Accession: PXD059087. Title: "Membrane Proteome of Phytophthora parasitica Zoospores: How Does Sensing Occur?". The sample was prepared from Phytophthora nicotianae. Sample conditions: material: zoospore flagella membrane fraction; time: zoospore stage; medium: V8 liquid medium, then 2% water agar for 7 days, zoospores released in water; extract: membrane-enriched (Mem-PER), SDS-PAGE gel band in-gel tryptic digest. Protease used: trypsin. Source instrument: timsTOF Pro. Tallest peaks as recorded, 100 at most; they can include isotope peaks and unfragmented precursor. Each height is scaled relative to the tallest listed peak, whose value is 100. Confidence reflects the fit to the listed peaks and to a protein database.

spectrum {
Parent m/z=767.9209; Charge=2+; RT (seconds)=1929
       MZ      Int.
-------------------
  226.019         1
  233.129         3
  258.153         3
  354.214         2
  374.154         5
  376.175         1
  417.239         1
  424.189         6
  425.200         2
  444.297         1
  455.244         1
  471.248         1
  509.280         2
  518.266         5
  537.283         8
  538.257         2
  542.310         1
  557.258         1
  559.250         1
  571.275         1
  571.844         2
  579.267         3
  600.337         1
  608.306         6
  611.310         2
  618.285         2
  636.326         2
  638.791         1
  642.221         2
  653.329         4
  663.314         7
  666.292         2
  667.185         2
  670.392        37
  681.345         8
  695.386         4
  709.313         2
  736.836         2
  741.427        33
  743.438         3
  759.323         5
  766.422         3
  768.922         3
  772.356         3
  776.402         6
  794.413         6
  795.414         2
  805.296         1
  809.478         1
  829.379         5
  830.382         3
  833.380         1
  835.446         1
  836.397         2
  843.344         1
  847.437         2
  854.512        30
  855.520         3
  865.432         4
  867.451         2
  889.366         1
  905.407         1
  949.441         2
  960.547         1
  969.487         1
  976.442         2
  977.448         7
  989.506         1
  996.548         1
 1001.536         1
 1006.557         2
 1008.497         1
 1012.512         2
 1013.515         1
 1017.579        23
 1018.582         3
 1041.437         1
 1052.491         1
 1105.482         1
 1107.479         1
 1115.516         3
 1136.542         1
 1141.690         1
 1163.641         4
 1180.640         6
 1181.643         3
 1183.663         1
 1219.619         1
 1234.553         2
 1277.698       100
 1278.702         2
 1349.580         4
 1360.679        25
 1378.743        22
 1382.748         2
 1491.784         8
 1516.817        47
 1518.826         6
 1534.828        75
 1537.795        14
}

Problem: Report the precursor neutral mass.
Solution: It is 1533.827 Da, since (m/z − 1.00728) × 2 gives that value.

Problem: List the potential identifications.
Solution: VGTPYYIAPEVLGR
Assignment confidence: near certain
Also possible: n/a

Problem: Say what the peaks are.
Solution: 424.19 internal-PYY, 444.30 y4, 518.27 b5, 663.31 b6-H2O, 670.39 y6, 741.43 y7, 766.42 a7, 776.40 b7-H2O, 794.41 b7, 795.41 b7 isotope, 847.44 b8-H2O, 854.51 y8, 855.52 y8 isotope, 1017.58 y9, 1018.58 y9 isotope, 1180.64 y10, 1181.64 y10 isotope, 1277.70 y11, 1278.70 y11 isotope, 1378.74 y12, 1534.83 prec